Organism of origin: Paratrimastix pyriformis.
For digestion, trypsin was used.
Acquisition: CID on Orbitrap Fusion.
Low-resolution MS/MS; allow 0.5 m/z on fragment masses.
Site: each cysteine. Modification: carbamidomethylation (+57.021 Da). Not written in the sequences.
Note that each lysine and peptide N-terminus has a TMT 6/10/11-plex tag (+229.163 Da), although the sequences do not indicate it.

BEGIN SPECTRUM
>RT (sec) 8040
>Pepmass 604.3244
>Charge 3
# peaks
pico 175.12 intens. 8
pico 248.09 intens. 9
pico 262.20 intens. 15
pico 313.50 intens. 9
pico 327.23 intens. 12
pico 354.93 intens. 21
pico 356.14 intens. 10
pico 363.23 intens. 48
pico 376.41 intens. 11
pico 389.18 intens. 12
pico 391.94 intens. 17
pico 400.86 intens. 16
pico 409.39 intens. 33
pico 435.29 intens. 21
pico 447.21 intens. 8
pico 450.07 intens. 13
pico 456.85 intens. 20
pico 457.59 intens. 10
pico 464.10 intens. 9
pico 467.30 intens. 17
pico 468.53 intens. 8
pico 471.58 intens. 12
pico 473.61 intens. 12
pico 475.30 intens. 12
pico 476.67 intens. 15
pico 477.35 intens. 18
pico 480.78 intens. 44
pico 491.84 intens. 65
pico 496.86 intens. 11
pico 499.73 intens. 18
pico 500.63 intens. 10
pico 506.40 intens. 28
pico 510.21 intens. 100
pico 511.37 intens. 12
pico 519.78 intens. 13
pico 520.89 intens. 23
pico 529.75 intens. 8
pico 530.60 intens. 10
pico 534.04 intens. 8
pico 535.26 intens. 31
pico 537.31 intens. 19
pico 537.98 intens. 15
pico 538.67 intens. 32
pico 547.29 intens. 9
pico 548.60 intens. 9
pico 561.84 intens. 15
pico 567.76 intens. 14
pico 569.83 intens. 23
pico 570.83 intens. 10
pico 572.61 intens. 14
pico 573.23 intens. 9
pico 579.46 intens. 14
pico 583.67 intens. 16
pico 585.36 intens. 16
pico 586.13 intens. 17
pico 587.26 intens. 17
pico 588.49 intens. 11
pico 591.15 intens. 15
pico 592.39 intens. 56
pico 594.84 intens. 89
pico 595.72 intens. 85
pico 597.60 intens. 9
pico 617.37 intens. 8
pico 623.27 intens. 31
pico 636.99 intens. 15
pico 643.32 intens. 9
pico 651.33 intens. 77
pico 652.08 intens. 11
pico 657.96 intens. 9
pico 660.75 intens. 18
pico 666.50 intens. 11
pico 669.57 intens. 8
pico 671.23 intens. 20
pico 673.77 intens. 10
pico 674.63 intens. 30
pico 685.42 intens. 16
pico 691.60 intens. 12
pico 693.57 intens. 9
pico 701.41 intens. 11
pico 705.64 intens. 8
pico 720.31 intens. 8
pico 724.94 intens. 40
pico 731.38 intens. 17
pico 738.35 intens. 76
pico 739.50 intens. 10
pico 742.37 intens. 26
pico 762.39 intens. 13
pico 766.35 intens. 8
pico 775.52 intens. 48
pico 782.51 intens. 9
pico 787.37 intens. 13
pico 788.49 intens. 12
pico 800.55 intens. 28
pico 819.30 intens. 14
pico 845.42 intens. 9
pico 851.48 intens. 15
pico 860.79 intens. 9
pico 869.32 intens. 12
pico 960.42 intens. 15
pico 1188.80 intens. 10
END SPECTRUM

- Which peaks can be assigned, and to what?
  y1 +R: 175.12
y2 +S: 262.20
y3 +T: 363.23
y4 +F: 510.21
y5 +L: 623.27
y6 +D: 738.35
y7 +L: 851.48
y8^2 +C: 506.40
b4: 671.23
b5 +E: 800.55
b6 +C: 960.42
b6^2: 480.78
b7^2 +L: 537.31
b8^2 +D: 594.84
b9^2 +L: 651.33
b10^2 +F: 724.94
b11^2 +T: 775.52
y4 isotope: 511.37
y6 isotope: 739.50

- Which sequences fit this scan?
  VQLTECLDLFTSR
Estimated confidence: firm, 99%

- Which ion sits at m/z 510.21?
  The peak at m/z 510.21 is y4: the last 4 residues (FTSR), charge 1+.

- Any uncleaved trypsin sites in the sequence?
  Zero missed sites.

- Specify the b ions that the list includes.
  b4, b5, b6, b7, b8, b9, b10 and b11.

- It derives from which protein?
  ubiquitinyl hydrolase 1 (PAPYR_5347, A0ABQ8UNC9), residues 816 to 828.